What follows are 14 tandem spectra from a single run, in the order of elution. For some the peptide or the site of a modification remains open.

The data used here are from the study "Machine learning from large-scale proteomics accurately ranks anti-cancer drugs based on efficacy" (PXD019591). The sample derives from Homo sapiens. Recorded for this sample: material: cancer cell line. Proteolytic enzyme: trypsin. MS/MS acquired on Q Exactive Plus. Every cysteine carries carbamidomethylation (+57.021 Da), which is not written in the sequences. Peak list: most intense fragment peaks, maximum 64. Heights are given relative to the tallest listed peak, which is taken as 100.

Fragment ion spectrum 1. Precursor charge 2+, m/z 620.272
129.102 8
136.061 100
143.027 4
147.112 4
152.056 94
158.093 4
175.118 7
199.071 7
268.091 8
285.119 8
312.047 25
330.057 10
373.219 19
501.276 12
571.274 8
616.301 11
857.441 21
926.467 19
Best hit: SQS[Phospho]LQDQPTR, 0.95
Fragment annotation:
y7: 857.441
y3: 373.219
y8-98: 926.467
y4: 501.276
y5: 616.301
precursor-98^2: 571.274
b3-98: 285.119
b2-17: 199.071
y1: 175.118
y1-17: 158.093

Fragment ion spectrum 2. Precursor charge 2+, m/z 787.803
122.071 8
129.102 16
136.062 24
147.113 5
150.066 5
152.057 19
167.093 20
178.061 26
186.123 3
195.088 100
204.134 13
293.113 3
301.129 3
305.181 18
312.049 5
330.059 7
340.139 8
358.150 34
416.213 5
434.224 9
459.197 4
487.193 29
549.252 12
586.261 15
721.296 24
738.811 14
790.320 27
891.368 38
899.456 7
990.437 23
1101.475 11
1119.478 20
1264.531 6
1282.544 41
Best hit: GHYEVTGS[Phospho]DDETGK, 0.95 / GHYEVT[Phospho]GSDDETGK, 0.05
The peaks do not settle the modification site.
Fragment annotation, assuming the first:
b2: 195.088
y12-98: 1282.544
y9-98: 891.368
b3: 358.150
b4: 487.193
y8-98: 790.320
y10-98: 990.437
a2: 167.093
y11-98: 1119.478
y3: 305.181
y1-18: 129.102
b5: 586.261
precursor-98^2: 738.811
y2: 204.134
y5: 549.252
y4: 434.224
b3-18: 340.139
y4-18: 416.213
y1: 147.113
a4: 459.197
internal YE: 293.113
internal HY: 301.129
y2-18: 186.123

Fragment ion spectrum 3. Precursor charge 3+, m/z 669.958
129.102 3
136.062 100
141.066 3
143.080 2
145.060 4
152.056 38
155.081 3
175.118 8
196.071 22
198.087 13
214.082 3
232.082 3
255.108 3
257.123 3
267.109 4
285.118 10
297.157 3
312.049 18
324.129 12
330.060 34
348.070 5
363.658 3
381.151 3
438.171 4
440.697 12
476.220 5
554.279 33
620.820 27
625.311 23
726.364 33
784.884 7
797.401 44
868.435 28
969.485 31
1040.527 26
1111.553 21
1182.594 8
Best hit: GSS[Phospho]AGGGGSGAAAATAATAGGQHR, 0.85 / GS[Phospho]SAGGGGSGAAAATAATAGGQHR, 0.05 / GSSAGGGGS[Phospho]GAAAATAATAGGQHR, 0.05
The peaks do not settle the modification site.
Fragment annotation, assuming the first:
y8: 797.401
y7: 726.364
y5: 554.279
y10: 969.485
y9: 868.435
y11: 1040.527
y6: 625.311
y12: 1111.553
b4-98: 285.118
y1: 175.118
y13: 1182.594
y19^2: 784.884
b2: 145.060
b3-98: 214.082
internal AA: 143.080

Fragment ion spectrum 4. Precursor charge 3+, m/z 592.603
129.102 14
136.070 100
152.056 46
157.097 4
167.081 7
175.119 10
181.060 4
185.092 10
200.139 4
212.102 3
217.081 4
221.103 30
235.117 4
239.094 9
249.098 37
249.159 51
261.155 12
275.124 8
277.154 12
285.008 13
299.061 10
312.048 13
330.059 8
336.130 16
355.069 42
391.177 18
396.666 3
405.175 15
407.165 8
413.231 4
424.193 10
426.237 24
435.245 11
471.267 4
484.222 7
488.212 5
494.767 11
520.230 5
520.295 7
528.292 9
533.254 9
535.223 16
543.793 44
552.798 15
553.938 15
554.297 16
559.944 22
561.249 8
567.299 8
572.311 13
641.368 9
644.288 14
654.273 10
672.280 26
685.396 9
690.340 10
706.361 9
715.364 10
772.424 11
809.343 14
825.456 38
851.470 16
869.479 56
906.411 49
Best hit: [Gln->pyro-Glu]-QHSAQHHPSITS[Phospho]LNR, 0.80 / [Gln->pyro-Glu]-QHSAQHHPSIT[Phospho]SLNR, 0.15
The peaks do not settle the modification site.
Fragment annotation, assuming the first:
y8-98: 869.479
b2: 249.098
a2: 221.103
b6: 672.280
precursor-98^3: 559.944
b5: 535.223
b3: 336.130
b7^2: 405.175
b7: 809.343
a6: 644.288
y5-98: 572.311
y7-98: 772.424
y8-98^2: 435.245
b6-18: 654.273
y1: 175.119
y13-98^2: 715.364
internal HSAQ: 424.193
y6-98: 685.396
b4: 407.165
b9-18^2: 488.212
y4-98: 471.267
b7-17^2: 396.666

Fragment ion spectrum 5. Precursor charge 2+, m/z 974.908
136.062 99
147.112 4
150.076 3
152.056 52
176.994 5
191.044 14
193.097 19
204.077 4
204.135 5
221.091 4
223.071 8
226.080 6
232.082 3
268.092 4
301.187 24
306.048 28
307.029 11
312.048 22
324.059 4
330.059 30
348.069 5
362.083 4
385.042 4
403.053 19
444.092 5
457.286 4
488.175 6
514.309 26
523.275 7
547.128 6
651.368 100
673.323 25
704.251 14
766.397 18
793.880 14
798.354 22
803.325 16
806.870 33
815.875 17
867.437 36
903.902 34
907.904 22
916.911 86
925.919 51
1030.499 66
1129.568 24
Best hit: GYTS[Phospho]DSEVYTDHGRPGK, 0.75 / GYT[Phospho]SDSEVYTDHGRPGK, 0.20
The peaks do not settle the modification site.
Fragment annotation, assuming the first:
y6: 651.368
y9: 1030.499
precursor-98^2: 925.919
y8: 867.437
y5: 514.309
y12^2: 673.323
y3: 301.187
y10: 1129.568
a2: 193.097
y7: 766.397
y15-98^2: 815.875
y2: 204.135
y4: 457.286
y1: 147.112
b2: 221.091

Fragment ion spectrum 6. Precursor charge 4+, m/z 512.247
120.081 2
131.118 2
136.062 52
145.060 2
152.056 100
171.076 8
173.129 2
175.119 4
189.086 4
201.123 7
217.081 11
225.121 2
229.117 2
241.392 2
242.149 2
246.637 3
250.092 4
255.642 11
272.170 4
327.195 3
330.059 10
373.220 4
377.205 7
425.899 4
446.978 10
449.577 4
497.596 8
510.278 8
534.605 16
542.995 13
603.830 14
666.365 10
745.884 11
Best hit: TDLQGSAS[Phospho]PSKVEGVHTPR, 0.60 / TDLQGS[Phospho]ASPSKVEGVHTPR, 0.25
The peaks do not settle the modification site.
Fragment annotation, assuming the first:
y11^2: 603.830
y15-98^2: 745.884
b2: 217.081
y4^2: 255.642
y6: 666.365
y4: 510.278
y3: 373.220
y1: 175.119
a2: 189.086
y2: 272.170
y4-18^2: 246.637

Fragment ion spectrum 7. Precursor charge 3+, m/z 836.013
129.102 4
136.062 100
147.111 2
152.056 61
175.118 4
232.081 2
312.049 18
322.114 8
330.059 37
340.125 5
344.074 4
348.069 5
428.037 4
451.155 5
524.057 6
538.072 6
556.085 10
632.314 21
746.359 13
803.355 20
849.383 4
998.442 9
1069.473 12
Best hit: SDHEELS[Phospho]GSSTNLADHNPSSWR, 0.30 / SDHEELSGSS[Phospho]TNLADHNPSSWR, 0.25 / SDHEELSGS[Phospho]STNLADHNPSSWR, 0.20 / SDHEELSGSST[Phospho]NLADHNPSSWR, 0.10
The peaks do not settle the modification site.
Fragment annotation, assuming the first:
y5: 632.314
precursor-98^3: 803.355
y6: 746.359
y9: 1069.473
y8: 998.442
b3-18: 322.114
b3: 340.125
b4-18: 451.155
y16-98^2: 849.383
y1: 175.118

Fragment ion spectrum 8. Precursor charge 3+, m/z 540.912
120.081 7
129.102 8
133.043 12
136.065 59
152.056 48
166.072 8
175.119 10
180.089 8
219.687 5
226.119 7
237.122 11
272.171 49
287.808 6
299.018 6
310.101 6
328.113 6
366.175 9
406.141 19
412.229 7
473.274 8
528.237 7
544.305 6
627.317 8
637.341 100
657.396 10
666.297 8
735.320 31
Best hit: LGNAGDVCVPQAS[Phospho]PR, 0.90
Fragment annotation:
y6-98: 637.341
y2: 272.171
y6: 735.320
immonium C(cam): 133.043
y1: 175.119
b7: 627.317
b6: 528.237
y4-98: 412.229
internal PQ: 226.119

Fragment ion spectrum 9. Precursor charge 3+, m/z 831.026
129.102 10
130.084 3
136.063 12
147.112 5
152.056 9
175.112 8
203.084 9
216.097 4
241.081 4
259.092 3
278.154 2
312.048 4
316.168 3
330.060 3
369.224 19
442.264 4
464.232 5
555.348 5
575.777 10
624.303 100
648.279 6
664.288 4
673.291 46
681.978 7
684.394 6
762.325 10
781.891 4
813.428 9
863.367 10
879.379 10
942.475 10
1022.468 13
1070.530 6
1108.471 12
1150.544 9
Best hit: KIAELEEEQSQGSTTNS[Phospho]DWMK, 0.95
Fragment annotation:
y10-98: 1108.471
y1-18: 129.102
y6-98: 762.325
y7-98: 863.367
b8: 942.475
b7: 813.428
b6: 684.394
y5-98: 648.279
b9: 1070.530
y1: 147.112
b5: 555.348
y3: 464.232
b4: 442.264
y1-17: 130.084
y2: 278.154

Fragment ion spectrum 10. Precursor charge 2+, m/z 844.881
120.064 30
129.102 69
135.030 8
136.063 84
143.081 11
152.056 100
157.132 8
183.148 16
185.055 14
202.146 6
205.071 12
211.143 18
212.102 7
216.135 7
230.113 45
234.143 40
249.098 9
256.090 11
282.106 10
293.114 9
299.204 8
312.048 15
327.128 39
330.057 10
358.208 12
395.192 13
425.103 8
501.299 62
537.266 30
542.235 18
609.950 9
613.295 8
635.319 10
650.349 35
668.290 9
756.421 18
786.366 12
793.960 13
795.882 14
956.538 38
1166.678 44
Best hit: AAS[Phospho]DPLLSSVS[Phospho]PAVSK, 0.85 / AAS[Phospho]DPLLSS[Phospho]VSPAVSK, 0.10
The peaks do not settle the modification site.
Fragment annotation, assuming the first:
y1-18: 129.102
y5: 501.299
y12-98: 1166.678
y2: 234.143
b4-98: 327.128
y10-98: 956.538
b7-98: 650.349
b6-98: 537.266
y8-98: 756.421
precursor-98^2: 795.882
b2: 143.081
y6: 668.290
b4: 425.103
y2-18: 216.135
b3-98: 212.102

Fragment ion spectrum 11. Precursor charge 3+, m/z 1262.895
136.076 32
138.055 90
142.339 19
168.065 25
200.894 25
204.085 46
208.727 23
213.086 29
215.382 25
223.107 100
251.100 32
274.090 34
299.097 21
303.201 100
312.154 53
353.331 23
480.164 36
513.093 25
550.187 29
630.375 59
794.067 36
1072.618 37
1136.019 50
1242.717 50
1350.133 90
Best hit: SYNDSPDVIVEAQFDGSDS[Phospho]EDGHGITQNVLVDGVK, 0.20 / SYNDSPDVIVEAQFDGS[Phospho]DSEDGHGITQNVLVDGVK, 0.20 / SYNDSPDVIVEAQFDGSDSEDGHGIT[Phospho]QNVLVDGVK, 0.10 / SYNDS[Phospho]PDVIVEAQFDGSDSEDGHGITQNVLVDGVK, 0.05
The peaks do not settle the modification site.
Fragment annotation, assuming the first:
y3: 303.201
a2: 223.107
y6: 630.375
internal PDV: 312.154
y22-98^2: 1136.019
y12: 1242.717
y10: 1072.618
b4: 480.164
immonium Y: 136.076
b2: 251.100
b5-17: 550.187
internal PD: 213.086

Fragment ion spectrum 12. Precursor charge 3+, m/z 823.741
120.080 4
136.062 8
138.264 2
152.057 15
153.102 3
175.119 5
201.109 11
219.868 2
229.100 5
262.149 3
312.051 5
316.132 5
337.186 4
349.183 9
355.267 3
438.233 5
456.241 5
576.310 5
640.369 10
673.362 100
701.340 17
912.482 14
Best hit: LSVSSLLAAGAPMSSSAS[Phospho]VPNLSSR, 0.60 / LSVSSLLAAGAPMSSS[Phospho]ASVPNLSSR, 0.10 / LSVSSLLAAGAPMSS[Phospho]SASVPNLSSR, 0.10 / LSVSSLLAAGAPMS[Phospho]SSASVPNLSSR, 0.05
The peaks do not settle the modification site.
Fragment annotation, assuming the first:
y6: 673.362
y14-98^2: 701.340
y9-98: 912.482
y3: 349.183
y5: 576.310
internal PM: 229.100
y1: 175.119
internal PMS: 316.132
b5-18: 456.241
y6^2: 337.186
y2: 262.149

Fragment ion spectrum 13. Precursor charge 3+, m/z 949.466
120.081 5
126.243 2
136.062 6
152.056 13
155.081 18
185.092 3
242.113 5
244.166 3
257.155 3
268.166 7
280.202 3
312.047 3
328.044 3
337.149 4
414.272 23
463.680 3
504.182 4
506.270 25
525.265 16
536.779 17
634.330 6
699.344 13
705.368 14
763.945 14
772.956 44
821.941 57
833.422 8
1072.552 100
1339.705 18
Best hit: SPGS[Phospho]IFQPQLADVSPGLPAAQAQPSFR, 0.65 / S[Phospho]PGSIFQPQLADVSPGLPAAQAQPSFR, 0.10 / SPGSIFQPQLADVS[Phospho]PGLPAAQAQPSFR, 0.10
The peaks do not settle the modification site.
Fragment annotation, assuming the first:
y10: 1072.552
y4: 506.270
internal PG: 155.081
y13: 1339.705
y10^2: 536.779
internal PQLAD: 525.265
y6: 705.368
b7-98: 699.344
y7: 833.422
internal PGL: 268.166
y5: 634.330
immonium F: 120.081
b3: 242.113
b5-18: 504.182
b2: 185.092

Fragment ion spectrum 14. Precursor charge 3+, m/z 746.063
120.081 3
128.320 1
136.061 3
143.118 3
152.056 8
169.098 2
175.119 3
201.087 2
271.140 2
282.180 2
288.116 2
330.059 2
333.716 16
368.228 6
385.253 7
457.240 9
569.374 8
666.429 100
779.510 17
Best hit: VAAQSPPS[Phospho]PASAEALLPALPLR, 0.65 / VAAQSPPSPAS[Phospho]AEALLPALPLR, 0.20
The peaks do not settle the modification site.
Fragment annotation, assuming the first:
y6: 666.429
y7: 779.510
y6^2: 333.716
b5: 457.240
y5: 569.374
y3: 385.253
y3-17: 368.228
a2: 143.118
y1: 175.119
internal AE: 201.087
internal PA: 169.098
internal AAQ: 271.140
internal LPA: 282.180
internal SAE: 288.116